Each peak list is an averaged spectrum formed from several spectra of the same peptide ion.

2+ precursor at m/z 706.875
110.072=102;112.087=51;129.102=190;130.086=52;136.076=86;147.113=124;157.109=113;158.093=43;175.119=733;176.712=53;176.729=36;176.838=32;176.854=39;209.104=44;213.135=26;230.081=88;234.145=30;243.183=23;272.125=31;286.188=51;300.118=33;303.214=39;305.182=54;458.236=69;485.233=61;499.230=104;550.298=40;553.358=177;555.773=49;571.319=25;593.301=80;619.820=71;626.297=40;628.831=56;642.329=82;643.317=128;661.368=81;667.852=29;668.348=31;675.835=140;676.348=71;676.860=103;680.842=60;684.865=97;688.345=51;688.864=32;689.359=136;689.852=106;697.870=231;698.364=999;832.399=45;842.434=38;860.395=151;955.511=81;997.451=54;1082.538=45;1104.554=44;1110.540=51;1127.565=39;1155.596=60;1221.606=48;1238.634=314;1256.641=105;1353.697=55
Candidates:
* RTAEIC[Carbamidomethyl]EHLKR (prob. 99%)
Modified residues: carbamidomethylation on C6
Molecular formula: C58H101N21O18S
Calculated mass: 1411.7354 Da
Share of listed intensity explained: 61%
Cleavages seen: 8 of 10
From protein: Glycerol kinase (glpK, P0A6F3)
Location: 108-118
Taxon: Escherichia coli
Order not shown by the fragments: A3-E4, C6-E7
Peak annotations:
- 175.119: y1
- 303.214: y2
- 553.358: y4
- 842.434: y6
- 955.511: y7
- 1155.596: y9
- 1256.641: y10
- 628.831: y10++
- 458.236: b4
- 571.319: b5
- 860.395: b7
- 997.451: b8
- 499.230: b8++
- 1110.540: b9
- 555.773: b9++
- 1238.634: b10
- 619.820: b10++
- 157.109: y1-H2O
- 158.093: y1-NH3
- 286.188: y2-NH3
- 1221.606: b10-NH3
- 832.399: a7
- 1082.538: a9
- 697.870: p-H2O++
- 698.364: p-NH3++
- 110.072: immonium H
- 112.087: immonium R-NH3

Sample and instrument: The sample derives from Escherichia coli. Acquired with HCD fragmentation.